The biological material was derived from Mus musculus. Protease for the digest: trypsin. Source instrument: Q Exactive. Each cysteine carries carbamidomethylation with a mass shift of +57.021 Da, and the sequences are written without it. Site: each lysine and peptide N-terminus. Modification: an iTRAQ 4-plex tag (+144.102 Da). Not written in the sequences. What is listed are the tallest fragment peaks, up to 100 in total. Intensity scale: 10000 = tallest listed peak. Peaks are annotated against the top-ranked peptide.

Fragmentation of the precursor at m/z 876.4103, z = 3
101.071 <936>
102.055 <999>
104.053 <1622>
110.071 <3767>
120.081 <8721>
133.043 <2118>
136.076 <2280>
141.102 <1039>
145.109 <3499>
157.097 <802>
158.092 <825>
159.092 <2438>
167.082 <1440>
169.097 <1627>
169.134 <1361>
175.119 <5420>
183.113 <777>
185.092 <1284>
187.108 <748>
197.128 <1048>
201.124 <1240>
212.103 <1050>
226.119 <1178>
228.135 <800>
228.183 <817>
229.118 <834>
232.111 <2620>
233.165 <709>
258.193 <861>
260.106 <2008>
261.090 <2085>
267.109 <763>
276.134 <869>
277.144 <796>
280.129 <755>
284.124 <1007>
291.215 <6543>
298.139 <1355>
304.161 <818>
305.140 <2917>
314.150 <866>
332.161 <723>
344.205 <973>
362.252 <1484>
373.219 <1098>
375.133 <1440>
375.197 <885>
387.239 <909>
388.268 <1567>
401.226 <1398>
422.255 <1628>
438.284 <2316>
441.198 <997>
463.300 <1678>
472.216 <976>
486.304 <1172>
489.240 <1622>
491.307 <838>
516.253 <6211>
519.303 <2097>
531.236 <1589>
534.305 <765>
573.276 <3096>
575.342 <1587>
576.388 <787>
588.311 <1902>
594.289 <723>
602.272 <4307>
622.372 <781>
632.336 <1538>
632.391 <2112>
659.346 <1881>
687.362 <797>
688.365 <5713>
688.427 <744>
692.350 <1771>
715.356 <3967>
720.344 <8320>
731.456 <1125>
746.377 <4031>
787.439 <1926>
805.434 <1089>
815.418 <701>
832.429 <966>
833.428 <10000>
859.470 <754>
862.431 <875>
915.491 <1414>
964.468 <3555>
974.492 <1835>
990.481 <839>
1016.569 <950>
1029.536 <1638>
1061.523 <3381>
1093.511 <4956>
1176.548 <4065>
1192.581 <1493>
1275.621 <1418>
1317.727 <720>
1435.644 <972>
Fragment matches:
175.12,y1 +R
304.16,y2 +E
375.20,y3 +A
489.24,y4 +N
588.31,y5 +V
659.35,y6 +A
746.38,y7 +S
974.49,y9 +VE
1061.52,y10 +S
1176.55,y11 +D
1275.62,y12 +V
1435.64,y13 +C
344.21,b3 +AGA
401.23,b4 +G
516.25,b5 +N[+0.9840]
573.28,b6 +G
720.34,b7 +F
833.43,b8 +L
964.47,b9 +M
1093.51,b10 +E
1192.58,b11 +V
158.09,y1-NH3
472.22,y4-NH3
815.42,b8-H2O
692.35,a7
805.43,a8
169.10,int. SV-H2O
187.11,int. SV
201.12,int. EV-CO
229.12,int. EV
232.11,int. VC-CO
260.11,int. VC
261.09,int. ME
375.13,int. CVD
102.06,imm(E)
104.05,imm(M)
120.08,imm(F)
133.04,imm(C(cam))
145.11,cleaved tag
Best candidate: AGAGN[+0.9840]GFLMEVCVDSVESAVNAER 99%
PTMs: deamidation on N5
Elemental formula: C106[13C]3H175N30[15N]O40S2
Error: -1.3 ppm
Matched intensity: 53%
Backbone bonds with an ion: 20 of 23
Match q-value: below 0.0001
Source protein: Copper homeostasis protein cutC homolog (Cutc, Q9D8X1)
Residues: 19-42
Neutral mass: 2626.209 Da